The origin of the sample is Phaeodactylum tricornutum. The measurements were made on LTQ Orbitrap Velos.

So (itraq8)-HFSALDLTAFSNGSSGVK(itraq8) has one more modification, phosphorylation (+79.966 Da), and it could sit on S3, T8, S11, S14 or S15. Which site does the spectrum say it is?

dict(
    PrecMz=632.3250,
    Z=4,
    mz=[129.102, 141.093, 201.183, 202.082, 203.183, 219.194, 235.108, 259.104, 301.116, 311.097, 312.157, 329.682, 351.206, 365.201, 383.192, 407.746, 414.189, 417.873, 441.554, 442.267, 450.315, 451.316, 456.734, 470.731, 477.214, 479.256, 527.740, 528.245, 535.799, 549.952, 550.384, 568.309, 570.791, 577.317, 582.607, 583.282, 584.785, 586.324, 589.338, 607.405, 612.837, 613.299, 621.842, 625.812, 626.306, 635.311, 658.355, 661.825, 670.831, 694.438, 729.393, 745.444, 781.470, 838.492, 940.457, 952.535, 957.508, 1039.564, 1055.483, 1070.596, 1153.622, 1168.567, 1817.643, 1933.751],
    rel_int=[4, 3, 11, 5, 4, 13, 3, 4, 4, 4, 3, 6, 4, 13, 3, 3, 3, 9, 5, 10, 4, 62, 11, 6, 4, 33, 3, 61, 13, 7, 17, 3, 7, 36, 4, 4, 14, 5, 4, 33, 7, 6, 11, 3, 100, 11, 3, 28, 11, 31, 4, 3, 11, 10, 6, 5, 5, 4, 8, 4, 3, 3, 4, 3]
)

The ion evidence from b6^2 at 528.245, b7^2 at 584.785 and b6 at 1055.483 matches a modified S3 and not a modification on T8. The fragment evidence, b6^2 at 528.245, b7^2 at 584.785 and b8^2 at 635.311, agrees with S3 but not with S11. The assignment to S3 agrees with b6^2 at 528.245, b7^2 at 584.785 and b8^2 at 635.311, while the assignment to S14 does not. The location is S3: (itraq8)-HFS(ph)ALDLTAFSNGSSGVK(itraq8).

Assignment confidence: confident, 99%
Peaks accounted for:
202.08	internal-SN
235.11	internal-FS
259.10	internal-SNG
329.68	b3-H3PO4^2
365.20	b4-H3PO4^2
414.19	b4^2
442.27	b1
451.32	y1
470.73	b5^2
479.26	b6-H3PO4^2
528.25	b6^2
535.80	b7-H3PO4^2
550.38	y2
584.79	b7^2
586.32	b8-H3PO4^2
589.34	b2
607.41	y3
621.84	b9-H3PO4^2
626.31	b8-H2O^2
635.31	b8^2
658.36	b3-H3PO4
661.83	b9-H2O^2
670.83	b9^2
694.44	y4
729.39	b4-H3PO4
781.47	y5
838.49	y6
940.46	b5
952.54	y7
957.51	b6-H3PO4
1039.56	y8
1055.48	b6
1070.60	b7-H3PO4
1168.57	b7